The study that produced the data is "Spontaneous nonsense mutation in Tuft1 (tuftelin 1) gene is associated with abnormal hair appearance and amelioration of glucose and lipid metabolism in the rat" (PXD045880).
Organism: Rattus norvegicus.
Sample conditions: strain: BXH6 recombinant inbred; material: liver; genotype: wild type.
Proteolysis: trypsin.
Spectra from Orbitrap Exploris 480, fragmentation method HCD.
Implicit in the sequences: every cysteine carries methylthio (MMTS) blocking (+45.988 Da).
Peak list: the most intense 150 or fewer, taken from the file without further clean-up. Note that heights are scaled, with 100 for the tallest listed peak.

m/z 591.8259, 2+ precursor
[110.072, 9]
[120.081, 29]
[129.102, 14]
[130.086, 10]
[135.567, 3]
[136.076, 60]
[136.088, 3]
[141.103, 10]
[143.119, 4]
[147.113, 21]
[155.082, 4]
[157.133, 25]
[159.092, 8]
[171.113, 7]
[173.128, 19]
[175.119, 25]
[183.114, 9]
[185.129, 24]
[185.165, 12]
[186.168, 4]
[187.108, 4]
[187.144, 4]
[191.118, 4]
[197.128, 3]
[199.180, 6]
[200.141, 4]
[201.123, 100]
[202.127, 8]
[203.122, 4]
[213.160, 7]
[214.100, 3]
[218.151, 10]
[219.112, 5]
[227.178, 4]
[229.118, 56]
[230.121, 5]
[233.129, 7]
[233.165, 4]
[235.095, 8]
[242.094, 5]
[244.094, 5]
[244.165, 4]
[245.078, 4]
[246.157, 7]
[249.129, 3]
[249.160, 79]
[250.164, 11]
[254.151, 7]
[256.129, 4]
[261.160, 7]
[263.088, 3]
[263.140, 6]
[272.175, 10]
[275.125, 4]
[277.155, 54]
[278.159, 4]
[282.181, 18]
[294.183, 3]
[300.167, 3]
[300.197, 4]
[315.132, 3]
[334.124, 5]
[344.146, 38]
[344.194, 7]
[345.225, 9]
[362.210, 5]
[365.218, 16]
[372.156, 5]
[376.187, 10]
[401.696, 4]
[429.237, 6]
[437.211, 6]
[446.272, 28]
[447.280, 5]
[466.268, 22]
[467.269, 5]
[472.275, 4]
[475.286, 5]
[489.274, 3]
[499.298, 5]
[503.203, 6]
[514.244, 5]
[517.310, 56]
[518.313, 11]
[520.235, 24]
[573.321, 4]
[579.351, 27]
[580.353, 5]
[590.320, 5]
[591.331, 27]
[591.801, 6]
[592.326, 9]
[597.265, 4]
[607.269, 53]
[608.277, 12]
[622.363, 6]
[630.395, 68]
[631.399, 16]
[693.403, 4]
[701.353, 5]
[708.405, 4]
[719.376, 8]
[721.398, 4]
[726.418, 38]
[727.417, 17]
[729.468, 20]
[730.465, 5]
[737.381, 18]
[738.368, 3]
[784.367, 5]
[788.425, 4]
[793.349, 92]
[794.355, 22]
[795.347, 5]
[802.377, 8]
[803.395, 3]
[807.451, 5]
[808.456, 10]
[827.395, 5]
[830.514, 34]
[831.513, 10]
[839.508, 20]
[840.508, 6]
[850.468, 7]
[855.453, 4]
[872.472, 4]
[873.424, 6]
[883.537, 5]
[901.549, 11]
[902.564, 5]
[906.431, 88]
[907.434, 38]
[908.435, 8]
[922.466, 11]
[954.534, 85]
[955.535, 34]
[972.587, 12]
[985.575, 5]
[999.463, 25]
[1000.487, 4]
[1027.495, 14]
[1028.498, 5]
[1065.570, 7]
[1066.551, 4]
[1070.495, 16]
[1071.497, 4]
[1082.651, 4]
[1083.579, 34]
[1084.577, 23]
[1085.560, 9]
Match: VEDLFLTFAK
Assignment confidence: very high, 99%
PTMs: none | Elemental formula: C57H87N11O16 | Share of listed intensity explained: 31% | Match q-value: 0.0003 | Stretches of unproven order: none
Annotated peaks: 120.081 = immonium F | 129.102 = y1-H2O | 130.086 = y1-NH3 | 147.113 = y1 | 200.141 = y2-H2O | 201.123 = a2 | 202.127 = a2 M+1 | 218.151 = y2 | 229.118 = b2 | 230.121 = b2 M+1 | 344.146 = b3 | 362.210 = internal FLT | 365.218 = y3 | 376.187 = internal DLF | 466.268 = y4 | 467.269 = y4 M+1 | 489.274 = internal DLFL | 579.351 = y5 | 580.353 = y5 M+1 | 708.405 = y6-H2O | 726.418 = y6 | 727.417 = y6 M+1 | 839.508 = y7 | 840.508 = y7 M+1 | 954.534 = y8 | 955.535 = y8 M+1 | 1065.570 = y9-H2O | 1066.551 = y9-NH3 | 1083.579 = y9 | 1084.577 = y9 M+1
Probable second peptide in the scan: ISVMGGEQAATVLATVAR, charge 3, m/z 591.99; its peaks: 175.119 = y1 | 246.157 = y2 | 345.225 = y3 | 446.272 = y4 | 517.310 = y5 | 630.395 = y6 | 729.468 = y7 | 802.377 = b8 | 830.514 = y8 | 901.549 = y9 | 972.587 = y10